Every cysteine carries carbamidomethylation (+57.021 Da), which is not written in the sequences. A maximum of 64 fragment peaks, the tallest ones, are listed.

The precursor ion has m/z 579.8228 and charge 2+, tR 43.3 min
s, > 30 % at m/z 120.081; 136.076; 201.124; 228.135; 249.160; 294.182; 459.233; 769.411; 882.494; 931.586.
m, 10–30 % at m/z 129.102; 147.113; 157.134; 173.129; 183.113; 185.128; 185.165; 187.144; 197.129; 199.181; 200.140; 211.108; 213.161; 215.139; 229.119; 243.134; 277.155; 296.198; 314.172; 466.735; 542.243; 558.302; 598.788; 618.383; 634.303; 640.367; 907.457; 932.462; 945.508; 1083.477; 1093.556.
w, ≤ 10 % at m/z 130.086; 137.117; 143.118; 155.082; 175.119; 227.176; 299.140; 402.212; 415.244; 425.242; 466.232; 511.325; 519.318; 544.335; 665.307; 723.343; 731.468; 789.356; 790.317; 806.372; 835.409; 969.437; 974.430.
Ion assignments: 185.128 (y1 +R[+10.0083]), 511.325 (y4 +LNV), 640.367 (y5 +E), 769.411 (y6 +E), 882.494 (y7 +I), 277.155 (b2 +YI), 249.160 (a2), 136.076 (immonium Y)
First choice: YIIEELNVR[+10.0083] - 0.99
Modified residues: a heavy SILAC label on R9
Elemental formula: C46[13C]6H85N9[15N]4O16
Error: -0.8 ppm
Explained intensity: 27%
Source protein: Isoleucine--tRNA ligase, cytoplasmic (IARS1, P41252)
Position in protein: 869-877
Measured neutral mass: 1157.631 Da
Stretches of unproven order: Y1-I2, L6-V8

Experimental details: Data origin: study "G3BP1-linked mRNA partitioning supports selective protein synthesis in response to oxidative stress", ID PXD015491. Species sampled: Homo sapiens. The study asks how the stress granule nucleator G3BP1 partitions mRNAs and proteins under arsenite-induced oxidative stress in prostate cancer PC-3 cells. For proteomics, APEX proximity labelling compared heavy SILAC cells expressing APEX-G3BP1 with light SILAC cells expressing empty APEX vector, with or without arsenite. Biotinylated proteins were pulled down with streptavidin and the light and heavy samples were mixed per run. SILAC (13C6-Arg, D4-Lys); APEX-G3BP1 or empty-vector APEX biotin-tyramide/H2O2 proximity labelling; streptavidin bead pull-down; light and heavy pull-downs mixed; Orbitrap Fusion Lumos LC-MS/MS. The proteins underwent trypsin digestion. The instrument was Orbitrap Fusion Lumos, and the fragmentation method was HCD.